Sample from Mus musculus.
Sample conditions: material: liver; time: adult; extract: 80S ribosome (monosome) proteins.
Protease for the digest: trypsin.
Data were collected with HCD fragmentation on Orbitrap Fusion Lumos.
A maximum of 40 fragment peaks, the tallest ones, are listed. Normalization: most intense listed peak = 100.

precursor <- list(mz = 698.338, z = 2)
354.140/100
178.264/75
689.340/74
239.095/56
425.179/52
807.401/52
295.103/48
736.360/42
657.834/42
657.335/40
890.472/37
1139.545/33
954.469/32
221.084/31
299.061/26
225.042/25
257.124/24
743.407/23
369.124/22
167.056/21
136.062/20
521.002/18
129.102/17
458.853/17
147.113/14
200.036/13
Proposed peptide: QQNAFATVNAGM[Oxidation]K
Conf.: good
Other contenders: none
Formula: C58H94N18O20S
Monoisotopic mass: 1394.6612 Da
Bonds covered: 5 of 12
Protein match: Aldehyde oxidase 3 (Aox3, G3X982)
Position in protein: 434-446
Taxon: Mus musculus
Neutral mass: 1394.661 Da
Stretches of unproven order: N3-A4, T7-M12
What each peak is:
147.113: y1
736.360: y7
807.401: y8
954.469: y9
1139.545: y11
257.124: b2
129.102: y1-H2O
743.407: y8-CH4SO
890.472: y9-CH4SO
354.140: b3-NH3
425.179: b4-NH3